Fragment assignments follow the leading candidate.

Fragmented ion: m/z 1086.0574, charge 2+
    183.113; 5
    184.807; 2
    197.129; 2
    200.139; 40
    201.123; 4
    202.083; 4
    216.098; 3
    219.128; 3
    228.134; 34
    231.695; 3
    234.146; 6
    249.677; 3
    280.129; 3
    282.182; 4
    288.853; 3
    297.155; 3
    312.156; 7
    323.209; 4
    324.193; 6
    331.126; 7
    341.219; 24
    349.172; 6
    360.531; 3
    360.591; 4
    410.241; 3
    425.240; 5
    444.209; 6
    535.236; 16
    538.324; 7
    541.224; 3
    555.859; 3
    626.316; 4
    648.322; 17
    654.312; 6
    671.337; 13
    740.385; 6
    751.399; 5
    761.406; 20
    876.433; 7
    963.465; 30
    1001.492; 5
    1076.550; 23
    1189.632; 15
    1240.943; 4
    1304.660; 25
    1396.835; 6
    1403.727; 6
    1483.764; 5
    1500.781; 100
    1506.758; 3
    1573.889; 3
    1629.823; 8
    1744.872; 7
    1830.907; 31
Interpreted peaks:
234.146 → y2 +SK
349.172 → y3 +D
535.236 → y5 +GE
648.322 → y6 +L
761.406 → y7 +L
876.433 → y8 +D
963.465 → y9 +S
1076.550 → y10 +L
1189.632 → y11 +L
1304.660 → y12 +D
1403.727 → y13 +V
1500.781 → y14 +P
1629.823 → y15 +E
1830.907 → y17 +SN
228.134 → b2 +NL
341.219 → b3 +I
671.337 → b6 +SNE
1483.764 → y14-NH3
323.209 → b3-H2O
324.193 → b3-NH3
410.241 → b4-H2O
654.312 → b6-NH3
1506.758 → b14-NH3
200.139 → a2
183.113 → internal IS-H2O
197.129 → internal PV
201.123 → internal IS
202.083 → internal SN
312.156 → internal PVD
331.126 → internal SNE
425.240 → internal PVDL
444.209 → internal ISNE
538.324 → internal PVDLL
Assignment: NLISNEPVDLLSDLLGEDSK
Estimated probability: 0.99
Modified residues: none
Formula: C93H155N23O36
Calculated mass: 2170.1005 Da
Intensity explained: 86%
Bonds covered: 15 of 19
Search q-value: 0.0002
Protein: AP-1 complex subunit gamma-1 (APL4, Q12028)
Position in protein: 647-666
Taxon: Saccharomyces cerevisiae
Neutral mass: 2170.100 Da
Stretches of unproven order: N1-L2, S4-N5, G16-E17, S19-K20

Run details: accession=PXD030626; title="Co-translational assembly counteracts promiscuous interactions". Sample: Saccharomyces cerevisiae. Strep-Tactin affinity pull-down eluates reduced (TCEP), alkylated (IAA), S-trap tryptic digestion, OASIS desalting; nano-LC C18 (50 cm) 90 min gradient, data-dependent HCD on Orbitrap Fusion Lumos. Conditions of this sample: material: affinity pull-down eluate. Proteolysis was carried out with trypsin. Measurements were performed with Orbitrap Fusion Lumos as the instrument. The peak lists were processed by MaxQuant, which moves fragments of known charge to their 1+ m/z.